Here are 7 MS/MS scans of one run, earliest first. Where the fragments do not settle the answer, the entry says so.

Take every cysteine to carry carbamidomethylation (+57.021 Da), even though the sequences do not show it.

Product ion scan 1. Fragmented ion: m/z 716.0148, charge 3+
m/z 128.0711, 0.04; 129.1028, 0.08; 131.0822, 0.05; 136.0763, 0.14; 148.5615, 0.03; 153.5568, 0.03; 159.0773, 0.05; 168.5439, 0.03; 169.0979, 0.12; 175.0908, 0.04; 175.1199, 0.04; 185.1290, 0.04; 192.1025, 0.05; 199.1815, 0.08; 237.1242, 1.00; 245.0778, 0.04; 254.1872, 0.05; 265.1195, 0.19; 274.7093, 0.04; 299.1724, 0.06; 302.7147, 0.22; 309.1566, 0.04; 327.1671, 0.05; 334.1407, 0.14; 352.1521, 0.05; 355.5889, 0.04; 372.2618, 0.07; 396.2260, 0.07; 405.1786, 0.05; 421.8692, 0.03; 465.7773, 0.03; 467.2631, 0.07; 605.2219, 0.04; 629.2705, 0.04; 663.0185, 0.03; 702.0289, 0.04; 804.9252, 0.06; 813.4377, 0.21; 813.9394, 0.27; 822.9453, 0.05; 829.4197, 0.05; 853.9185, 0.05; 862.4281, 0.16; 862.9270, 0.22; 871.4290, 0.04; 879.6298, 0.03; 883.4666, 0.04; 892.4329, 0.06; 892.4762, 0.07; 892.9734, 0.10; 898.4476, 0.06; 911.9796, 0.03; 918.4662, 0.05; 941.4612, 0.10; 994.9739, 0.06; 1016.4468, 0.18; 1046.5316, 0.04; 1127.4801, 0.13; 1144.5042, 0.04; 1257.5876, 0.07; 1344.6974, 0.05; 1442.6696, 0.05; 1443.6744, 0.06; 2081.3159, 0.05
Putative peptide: TYSAPAINAIQGGSFES(+79.97)PKK - leaning, 80%; alternatively TYSAPAINAIQGGS(+79.97)FESPKK - doubtful, 10%
Too few site-determining ions to place the modification firmly.
Neutral mass: 2145.023 Da
Identified fragments (first sequence):
m/z 128.0711, 0.04 none; 129.1028, 0.08 y1-H2O; 131.0822, 0.05 internal SA-CO; 136.0763, 0.14 imm Y; 148.5615, 0.03 none; 153.5568, 0.03 none; 159.0773, 0.05 internal SA; 168.5439, 0.03 none; 169.0979, 0.12 internal AP; 175.0908, 0.04 none; 175.1199, 0.04 none; 185.1290, 0.04 internal AI; 192.1025, 0.05 none; 199.1815, 0.08 none; 237.1242, 1.00 a2; 245.0778, 0.04 none; 254.1872, 0.05 none; 265.1195, 0.19 b2; 274.7093, 0.04 none; 299.1724, 0.06 internal AIN; 302.7147, 0.22 none; 309.1566, 0.04 none; 327.1671, 0.05 internal SAPA; 334.1407, 0.14 b3-H2O; 352.1521, 0.05 b3; 355.5889, 0.04 none; 372.2618, 0.07 y3; 396.2260, 0.07 internal PAIN; 405.1786, 0.05 b4-H2O; 421.8692, 0.03 none; 465.7773, 0.03 none; 467.2631, 0.07 internal PAINA; 605.2219, 0.04 none; 629.2705, 0.04 none; 663.0185, 0.03 none; 702.0289, 0.04 none; 804.9252, 0.06 none; 813.4377, 0.21 y16-H3PO4(2+); 813.9394, 0.27 y16-H3PO4(2+) M+1; 822.9453, 0.05 none; 829.4197, 0.05 none; 853.9185, 0.05 y16-NH3(2+); 862.4281, 0.16 y16(2+); 862.9270, 0.22 y16(2+) M+1; 871.4290, 0.04 b9-H2O; 879.6298, 0.03 none; 883.4666, 0.04 none; 892.4329, 0.06 none; 892.4762, 0.07 y18-H3PO4(2+); 892.9734, 0.10 y18-H3PO4(2+) M+1; 898.4476, 0.06 none; 911.9796, 0.03 none; 918.4662, 0.05 y9-H3PO4; 941.4612, 0.10 y18(2+); 994.9739, 0.06 none; 1016.4468, 0.18 y9; 1046.5316, 0.04 y10-H3PO4; 1127.4801, 0.13 y10-NH3; 1144.5042, 0.04 y10; 1257.5876, 0.07 y11; 1344.6974, 0.05 y13-H3PO4; 1442.6696, 0.05 y13; 1443.6744, 0.06 y13 M+1; 2081.3159, 0.05 none

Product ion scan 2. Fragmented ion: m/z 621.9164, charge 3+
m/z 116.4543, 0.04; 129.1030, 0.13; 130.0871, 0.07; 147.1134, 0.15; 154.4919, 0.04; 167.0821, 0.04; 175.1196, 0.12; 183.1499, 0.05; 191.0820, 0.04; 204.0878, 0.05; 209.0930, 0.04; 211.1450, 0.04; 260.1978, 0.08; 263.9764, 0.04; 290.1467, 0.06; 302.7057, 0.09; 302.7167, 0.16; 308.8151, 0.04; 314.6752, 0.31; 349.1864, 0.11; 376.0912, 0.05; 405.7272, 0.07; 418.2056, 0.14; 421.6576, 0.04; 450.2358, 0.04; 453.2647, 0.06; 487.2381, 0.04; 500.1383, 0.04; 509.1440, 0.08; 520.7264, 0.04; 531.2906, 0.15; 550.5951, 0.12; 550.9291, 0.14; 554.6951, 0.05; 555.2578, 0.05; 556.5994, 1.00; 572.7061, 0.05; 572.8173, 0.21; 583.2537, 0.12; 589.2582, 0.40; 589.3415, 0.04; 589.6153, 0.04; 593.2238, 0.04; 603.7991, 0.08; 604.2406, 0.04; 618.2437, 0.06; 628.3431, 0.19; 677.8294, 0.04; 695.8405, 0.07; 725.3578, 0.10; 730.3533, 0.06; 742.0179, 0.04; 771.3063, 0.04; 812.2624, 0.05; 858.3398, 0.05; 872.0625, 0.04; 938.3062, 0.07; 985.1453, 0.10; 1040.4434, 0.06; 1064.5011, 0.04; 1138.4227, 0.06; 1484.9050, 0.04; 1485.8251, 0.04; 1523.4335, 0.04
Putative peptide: (-17.03)-QPS(+79.97)PSHDGSLS(+79.97)PLQDR - confident, 98%
Monoisotopic mass: 1862.7237 Da; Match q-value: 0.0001; Neutral mass: 1862.727 Da; Stretches of unproven order: Q1-P2, P4-D7, G8-S11
Identified fragments:
m/z 116.4543, 0.04 none; 129.1030, 0.13 none; 130.0871, 0.07 none; 147.1134, 0.15 none; 154.4919, 0.04 none; 167.0821, 0.04 none; 175.1196, 0.12 y1; 183.1499, 0.05 none; 191.0820, 0.04 b2-H2O; 204.0878, 0.05 none; 209.0930, 0.04 b2; 211.1450, 0.04 none; 260.1978, 0.08 none; 263.9764, 0.04 none; 290.1467, 0.06 y2; 302.7057, 0.09 none; 302.7167, 0.16 none; 308.8151, 0.04 none; 314.6752, 0.31 y5(2+); 349.1864, 0.11 y6-H3PO4(2+); 376.0912, 0.05 b3; 405.7272, 0.07 y7-H3PO4(2+); 418.2056, 0.14 y3; 421.6576, 0.04 none; 450.2358, 0.04 none; 453.2647, 0.06 none; 487.2381, 0.04 none; 500.1383, 0.04 none; 509.1440, 0.08 none; 520.7264, 0.04 none; 531.2906, 0.15 y4; 550.5951, 0.12 none; 550.9291, 0.14 none; 554.6951, 0.05 none; 555.2578, 0.05 none; 556.5994, 1.00 none; 572.7061, 0.05 none; 572.8173, 0.21 none; 583.2537, 0.12 none; 589.2582, 0.40 prec-H3PO4(3+); 589.3415, 0.04 none; 589.6153, 0.04 none; 593.2238, 0.04 none; 603.7991, 0.08 y11-H3PO4(2+); 604.2406, 0.04 none; 618.2437, 0.06 b12-H3PO4(2+); 628.3431, 0.19 y5; 677.8294, 0.04 none; 695.8405, 0.07 y13-H3PO4(2+); 725.3578, 0.10 none; 730.3533, 0.06 none; 742.0179, 0.04 none; 771.3063, 0.04 b8-H3PO4; 812.2624, 0.05 b7; 858.3398, 0.05 b9-H3PO4; 872.0625, 0.04 none; 938.3062, 0.07 b9-H2O; 985.1453, 0.10 none; 1040.4434, 0.06 none; 1064.5011, 0.04 none; 1138.4227, 0.06 b11-H3PO4; 1484.9050, 0.04 none; 1485.8251, 0.04 none; 1523.4335, 0.04 none

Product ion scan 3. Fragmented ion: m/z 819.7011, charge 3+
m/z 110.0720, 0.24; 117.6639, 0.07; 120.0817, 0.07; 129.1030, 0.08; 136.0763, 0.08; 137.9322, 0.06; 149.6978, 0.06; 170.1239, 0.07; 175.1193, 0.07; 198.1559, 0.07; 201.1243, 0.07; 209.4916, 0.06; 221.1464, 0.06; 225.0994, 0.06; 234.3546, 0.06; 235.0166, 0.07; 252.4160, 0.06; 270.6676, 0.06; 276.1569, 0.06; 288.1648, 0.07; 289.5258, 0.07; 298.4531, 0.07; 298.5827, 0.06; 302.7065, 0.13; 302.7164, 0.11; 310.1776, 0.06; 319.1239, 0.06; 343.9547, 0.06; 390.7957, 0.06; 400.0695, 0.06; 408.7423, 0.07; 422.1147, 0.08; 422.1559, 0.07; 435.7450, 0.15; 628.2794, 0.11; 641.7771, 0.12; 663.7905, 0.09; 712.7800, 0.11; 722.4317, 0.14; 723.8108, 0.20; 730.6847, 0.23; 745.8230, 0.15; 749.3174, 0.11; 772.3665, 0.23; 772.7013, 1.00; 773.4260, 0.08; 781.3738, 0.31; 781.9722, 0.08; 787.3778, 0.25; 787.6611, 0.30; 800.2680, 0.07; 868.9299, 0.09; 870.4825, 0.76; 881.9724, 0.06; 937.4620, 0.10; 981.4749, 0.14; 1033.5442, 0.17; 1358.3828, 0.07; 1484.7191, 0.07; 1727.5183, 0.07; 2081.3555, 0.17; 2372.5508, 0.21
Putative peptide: TS(+79.97)PMSHSFANFHYPGVQNLSR - leaning, 70%; alternatively TSPMS(+79.97)HSFANFHYPGVQNLSR - doubtful, 10%; alternatively T(+79.97)SPMSHSFANFHYPGVQNLSR - doubtful, 10%
Too few site-determining ions to place the modification firmly.
Neutral mass: 2456.081 Da
Identified fragments (first sequence):
m/z 110.0720, 0.24 imm H; 117.6639, 0.07 none; 120.0817, 0.07 imm F; 129.1030, 0.08 none; 136.0763, 0.08 imm Y; 137.9322, 0.06 none; 149.6978, 0.06 none; 170.1239, 0.07 none; 175.1193, 0.07 y1; 198.1559, 0.07 none; 201.1243, 0.07 none; 209.4916, 0.06 none; 221.1464, 0.06 none; 225.0994, 0.06 none; 234.3546, 0.06 none; 235.0166, 0.07 none; 252.4160, 0.06 none; 270.6676, 0.06 none; 276.1569, 0.06 none; 288.1648, 0.07 none; 289.5258, 0.07 none; 298.4531, 0.07 none; 298.5827, 0.06 none; 302.7065, 0.13 none; 302.7164, 0.11 none; 310.1776, 0.06 none; 319.1239, 0.06 none; 343.9547, 0.06 none; 390.7957, 0.06 none; 400.0695, 0.06 none; 408.7423, 0.07 none; 422.1147, 0.08 none; 422.1559, 0.07 none; 435.7450, 0.15 y8(2+); 628.2794, 0.11 none; 641.7771, 0.12 none; 663.7905, 0.09 b12-H3PO4(2+); 712.7800, 0.11 b12(2+); 722.4317, 0.14 none; 723.8108, 0.20 none; 730.6847, 0.23 none; 745.8230, 0.15 none; 749.3174, 0.11 none; 772.3665, 0.23 none; 772.7013, 1.00 none; 773.4260, 0.08 y7; 781.3738, 0.31 none; 781.9722, 0.08 none; 787.3778, 0.25 none; 787.6611, 0.30 none; 800.2680, 0.07 none; 868.9299, 0.09 y15(2+); 870.4825, 0.76 y8; 881.9724, 0.06 none; 937.4620, 0.10 y16(2+); 981.4749, 0.14 none; 1033.5442, 0.17 y9; 1358.3828, 0.07 none; 1484.7191, 0.07 none; 1727.5183, 0.07 none; 2081.3555, 0.17 none; 2372.5508, 0.21 none

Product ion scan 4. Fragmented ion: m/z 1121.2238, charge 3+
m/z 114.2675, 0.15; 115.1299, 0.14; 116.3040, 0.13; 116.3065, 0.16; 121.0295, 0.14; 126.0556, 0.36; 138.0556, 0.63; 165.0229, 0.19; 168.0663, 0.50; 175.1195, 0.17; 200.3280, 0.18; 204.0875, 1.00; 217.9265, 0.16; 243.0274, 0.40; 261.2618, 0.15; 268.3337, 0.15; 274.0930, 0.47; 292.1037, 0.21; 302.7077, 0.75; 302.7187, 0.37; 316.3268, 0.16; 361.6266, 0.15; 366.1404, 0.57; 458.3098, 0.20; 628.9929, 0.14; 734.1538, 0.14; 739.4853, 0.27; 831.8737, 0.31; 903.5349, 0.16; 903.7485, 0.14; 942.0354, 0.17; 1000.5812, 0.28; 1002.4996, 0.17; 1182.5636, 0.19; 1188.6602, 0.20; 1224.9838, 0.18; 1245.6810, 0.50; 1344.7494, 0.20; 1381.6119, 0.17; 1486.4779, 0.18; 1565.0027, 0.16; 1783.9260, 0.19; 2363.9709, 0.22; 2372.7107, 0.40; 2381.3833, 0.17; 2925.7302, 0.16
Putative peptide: S(+79.97)HPSLSTTNQQMSPIIQSVGSTSSSPALLGIR - tentative, 55%; alternatively SHPS(+79.97)LSTTNQQMSPIIQSVGSTSSSPALLGIR - doubtful, 10%; alternatively SHPSLSTTNQQMS(+79.97)PIIQSVGSTSSSPALLGIR - doubtful, 10%; alternatively SHPSLS(+79.97)TTNQQMSPIIQSVGSTSSSPALLGIR - doubtful, 10%
Too few site-determining ions to place the modification firmly.
Neutral mass: 3360.650 Da
Identified fragments (first sequence):
m/z 114.2675, 0.15 none; 115.1299, 0.14 none; 116.3040, 0.13 none; 116.3065, 0.16 none; 121.0295, 0.14 none; 126.0556, 0.36 none; 138.0556, 0.63 none; 165.0229, 0.19 none; 168.0663, 0.50 none; 175.1195, 0.17 y1; 200.3280, 0.18 none; 204.0875, 1.00 none; 217.9265, 0.16 none; 243.0274, 0.40 none; 261.2618, 0.15 none; 268.3337, 0.15 none; 274.0930, 0.47 none; 292.1037, 0.21 none; 302.7077, 0.75 none; 302.7187, 0.37 none; 316.3268, 0.16 none; 361.6266, 0.15 none; 366.1404, 0.57 none; 458.3098, 0.20 y4; 628.9929, 0.14 none; 734.1538, 0.14 none; 739.4853, 0.27 y7; 831.8737, 0.31 none; 903.5349, 0.16 none; 903.7485, 0.14 none; 942.0354, 0.17 y19(2+); 1000.5812, 0.28 y10; 1002.4996, 0.17 none; 1182.5636, 0.19 none; 1188.6602, 0.20 y12; 1224.9838, 0.18 none; 1245.6810, 0.50 y13; 1344.7494, 0.20 y14; 1381.6119, 0.17 b13-H3PO4; 1486.4779, 0.18 none; 1565.0027, 0.16 none; 1783.9260, 0.19 none; 2363.9709, 0.22 none; 2372.7107, 0.40 none; 2381.3833, 0.17 none; 2925.7302, 0.16 none

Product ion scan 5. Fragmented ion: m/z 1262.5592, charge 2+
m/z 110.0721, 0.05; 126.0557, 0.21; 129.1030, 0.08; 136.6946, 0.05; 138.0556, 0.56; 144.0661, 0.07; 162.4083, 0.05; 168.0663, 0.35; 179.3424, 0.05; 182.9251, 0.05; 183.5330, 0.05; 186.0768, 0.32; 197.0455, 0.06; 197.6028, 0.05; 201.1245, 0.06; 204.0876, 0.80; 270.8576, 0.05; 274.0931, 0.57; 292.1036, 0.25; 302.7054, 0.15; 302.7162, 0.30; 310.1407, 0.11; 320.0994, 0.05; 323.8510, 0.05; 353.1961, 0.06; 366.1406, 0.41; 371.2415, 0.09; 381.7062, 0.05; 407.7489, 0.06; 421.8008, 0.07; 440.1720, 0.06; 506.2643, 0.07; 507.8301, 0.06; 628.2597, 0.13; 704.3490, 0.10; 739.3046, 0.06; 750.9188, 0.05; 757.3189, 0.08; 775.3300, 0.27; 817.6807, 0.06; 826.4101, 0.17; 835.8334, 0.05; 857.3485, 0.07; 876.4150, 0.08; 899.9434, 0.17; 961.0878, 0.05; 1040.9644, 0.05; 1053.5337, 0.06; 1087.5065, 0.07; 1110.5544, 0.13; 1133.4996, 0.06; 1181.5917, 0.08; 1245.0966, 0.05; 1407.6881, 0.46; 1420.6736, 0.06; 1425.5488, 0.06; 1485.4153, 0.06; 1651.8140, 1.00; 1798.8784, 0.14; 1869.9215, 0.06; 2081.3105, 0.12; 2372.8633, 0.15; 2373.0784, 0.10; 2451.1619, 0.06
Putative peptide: DS(+79.97)PSSTAFPFPEAGPGEEAAGAPVR - tentative, 50%; alternatively DSPS(+79.97)STAFPFPEAGPGEEAAGAPVR - doubtful, 15%; alternatively DSPSS(+79.97)TAFPFPEAGPGEEAAGAPVR - doubtful, 15%
Too few site-determining ions to place the modification firmly.
Neutral mass: 2523.104 Da
Identified fragments (first sequence):
m/z 110.0721, 0.05 none; 126.0557, 0.21 none; 129.1030, 0.08 none; 136.6946, 0.05 none; 138.0556, 0.56 none; 144.0661, 0.07 none; 162.4083, 0.05 none; 168.0663, 0.35 none; 179.3424, 0.05 none; 182.9251, 0.05 none; 183.5330, 0.05 none; 186.0768, 0.32 none; 197.0455, 0.06 none; 197.6028, 0.05 none; 201.1245, 0.06 none; 204.0876, 0.80 none; 270.8576, 0.05 none; 274.0931, 0.57 none; 292.1036, 0.25 none; 302.7054, 0.15 none; 302.7162, 0.30 none; 310.1407, 0.11 none; 320.0994, 0.05 none; 323.8510, 0.05 none; 353.1961, 0.06 none; 366.1406, 0.41 none; 371.2415, 0.09 y3; 381.7062, 0.05 none; 407.7489, 0.06 none; 421.8008, 0.07 none; 440.1720, 0.06 none; 506.2643, 0.07 none; 507.8301, 0.06 none; 628.2597, 0.13 b7-H3PO4; 704.3490, 0.10 y15(2+); 739.3046, 0.06 none; 750.9188, 0.05 none; 757.3189, 0.08 none; 775.3300, 0.27 b8-H3PO4; 817.6807, 0.06 none; 826.4101, 0.17 y17(2+); 835.8334, 0.05 none; 857.3485, 0.07 none; 876.4150, 0.08 none; 899.9434, 0.17 y18(2+); 961.0878, 0.05 none; 1040.9644, 0.05 none; 1053.5337, 0.06 y11; 1087.5065, 0.07 none; 1110.5544, 0.13 y12; 1133.4996, 0.06 none; 1181.5917, 0.08 y13; 1245.0966, 0.05 none; 1407.6881, 0.46 y15; 1420.6736, 0.06 none; 1425.5488, 0.06 none; 1485.4153, 0.06 none; 1651.8140, 1.00 y17; 1798.8784, 0.14 y18; 1869.9215, 0.06 y19; 2081.3105, 0.12 none; 2372.8633, 0.15 none; 2373.0784, 0.10 none; 2451.1619, 0.06 none

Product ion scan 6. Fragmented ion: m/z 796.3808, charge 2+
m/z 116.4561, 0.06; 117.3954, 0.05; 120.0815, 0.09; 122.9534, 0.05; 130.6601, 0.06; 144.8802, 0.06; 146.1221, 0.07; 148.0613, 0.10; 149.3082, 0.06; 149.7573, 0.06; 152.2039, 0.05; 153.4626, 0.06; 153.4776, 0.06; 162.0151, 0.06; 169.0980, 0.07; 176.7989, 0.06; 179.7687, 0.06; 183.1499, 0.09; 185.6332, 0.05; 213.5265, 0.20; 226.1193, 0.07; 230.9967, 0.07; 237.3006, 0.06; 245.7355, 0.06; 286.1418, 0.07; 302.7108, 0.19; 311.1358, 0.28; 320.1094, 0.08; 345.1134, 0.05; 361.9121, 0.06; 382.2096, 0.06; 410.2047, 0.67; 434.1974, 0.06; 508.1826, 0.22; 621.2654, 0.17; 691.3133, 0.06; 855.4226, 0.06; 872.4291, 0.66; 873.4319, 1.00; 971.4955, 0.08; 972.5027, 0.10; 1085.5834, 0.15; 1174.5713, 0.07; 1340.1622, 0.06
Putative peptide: (+42.01)-AQS(+79.97)VLVPPGPDSFR - fairly confident, 90%
Monoisotopic mass: 1590.7443 Da; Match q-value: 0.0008; Neutral mass: 1590.747 Da; Stretches of unproven order: A1-V4, P7-R14
Identified fragments:
m/z 116.4561, 0.06 none; 117.3954, 0.05 none; 120.0815, 0.09 imm F; 122.9534, 0.05 none; 130.6601, 0.06 none; 144.8802, 0.06 none; 146.1221, 0.07 none; 148.0613, 0.10 none; 149.3082, 0.06 none; 149.7573, 0.06 none; 152.2039, 0.05 none; 153.4626, 0.06 none; 153.4776, 0.06 none; 162.0151, 0.06 none; 169.0980, 0.07 none; 176.7989, 0.06 none; 179.7687, 0.06 none; 183.1499, 0.09 none; 185.6332, 0.05 none; 213.5265, 0.20 none; 226.1193, 0.07 none; 230.9967, 0.07 none; 237.3006, 0.06 none; 245.7355, 0.06 none; 286.1418, 0.07 none; 302.7108, 0.19 none; 311.1358, 0.28 b3-H3PO4; 320.1094, 0.08 none; 345.1134, 0.05 none; 361.9121, 0.06 none; 382.2096, 0.06 none; 410.2047, 0.67 b4-H3PO4; 434.1974, 0.06 none; 508.1826, 0.22 b4; 621.2654, 0.17 b5; 691.3133, 0.06 none; 855.4226, 0.06 none; 872.4291, 0.66 y8; 873.4319, 1.00 none; 971.4955, 0.08 y9; 972.5027, 0.10 y9 M+1; 1085.5834, 0.15 b11-H3PO4; 1174.5713, 0.07 none; 1340.1622, 0.06 none

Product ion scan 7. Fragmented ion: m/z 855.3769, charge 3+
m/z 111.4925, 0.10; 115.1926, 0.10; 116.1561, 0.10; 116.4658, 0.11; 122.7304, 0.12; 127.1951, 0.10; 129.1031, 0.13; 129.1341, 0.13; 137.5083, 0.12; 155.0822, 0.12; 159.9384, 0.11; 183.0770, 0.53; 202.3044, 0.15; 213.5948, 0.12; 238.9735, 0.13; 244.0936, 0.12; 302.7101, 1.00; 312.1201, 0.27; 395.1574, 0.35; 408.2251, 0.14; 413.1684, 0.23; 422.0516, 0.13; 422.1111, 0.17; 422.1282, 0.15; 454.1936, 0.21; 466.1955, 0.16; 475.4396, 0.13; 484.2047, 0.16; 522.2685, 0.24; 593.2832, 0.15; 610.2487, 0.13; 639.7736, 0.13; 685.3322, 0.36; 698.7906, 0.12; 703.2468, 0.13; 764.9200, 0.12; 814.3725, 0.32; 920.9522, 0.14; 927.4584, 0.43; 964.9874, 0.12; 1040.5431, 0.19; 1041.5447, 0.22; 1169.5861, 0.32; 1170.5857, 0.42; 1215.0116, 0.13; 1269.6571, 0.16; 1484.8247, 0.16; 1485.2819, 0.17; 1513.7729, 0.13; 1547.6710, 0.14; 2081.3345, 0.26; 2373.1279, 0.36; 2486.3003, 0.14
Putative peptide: (+42.01)-S(+79.97)AETASGPTEDQVEILEYNFNK - fairly confident, 95%
Monoisotopic mass: 2563.1003 Da; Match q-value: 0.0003; Neutral mass: 2563.109 Da; Stretches of unproven order: S1-V13, F20-K22
Identified fragments:
m/z 111.4925, 0.10 none; 115.1926, 0.10 none; 116.1561, 0.10 none; 116.4658, 0.11 none; 122.7304, 0.12 none; 127.1951, 0.10 none; 129.1031, 0.13 y1-H2O; 129.1341, 0.13 none; 137.5083, 0.12 none; 155.0822, 0.12 none; 159.9384, 0.11 none; 183.0770, 0.53 b2-H3PO4; 202.3044, 0.15 none; 213.5948, 0.12 none; 238.9735, 0.13 none; 244.0936, 0.12 none; 302.7101, 1.00 none; 312.1201, 0.27 b3-H3PO4; 395.1574, 0.35 none; 408.2251, 0.14 y3; 413.1684, 0.23 b4-H3PO4; 422.0516, 0.13 none; 422.1111, 0.17 none; 422.1282, 0.15 none; 454.1936, 0.21 none; 466.1955, 0.16 none; 475.4396, 0.13 none; 484.2047, 0.16 b5-H3PO4; 522.2685, 0.24 y4; 593.2832, 0.15 none; 610.2487, 0.13 none; 639.7736, 0.13 none; 685.3322, 0.36 y5; 698.7906, 0.12 none; 703.2468, 0.13 none; 764.9200, 0.12 none; 814.3725, 0.32 y6; 920.9522, 0.14 none; 927.4584, 0.43 y7; 964.9874, 0.12 none; 1040.5431, 0.19 y8; 1041.5447, 0.22 y8 M+1; 1169.5861, 0.32 y9; 1170.5857, 0.42 y9 M+1; 1215.0116, 0.13 none; 1269.6571, 0.16 none; 1484.8247, 0.16 none; 1485.2819, 0.17 none; 1513.7729, 0.13 none; 1547.6710, 0.14 none; 2081.3345, 0.26 none; 2373.1279, 0.36 none; 2486.3003, 0.14 none

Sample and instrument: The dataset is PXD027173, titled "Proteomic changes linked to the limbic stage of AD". Species of origin: Homo sapiens. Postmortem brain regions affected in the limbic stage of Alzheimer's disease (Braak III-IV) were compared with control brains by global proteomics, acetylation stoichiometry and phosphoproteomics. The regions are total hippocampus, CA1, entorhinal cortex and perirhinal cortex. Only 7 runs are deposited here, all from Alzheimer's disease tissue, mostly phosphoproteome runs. Conditions of this sample: material: brain tissue, perirhinal cortex; clinical group: Alzheimer's disease (Braak stage III-IV); extract: Fe(III)-IMAC phosphopeptide enrichment. The proteins were cleaved with trypsin. The mass spectrometer used was Q Exactive HF, with HCD as the fragmentation method.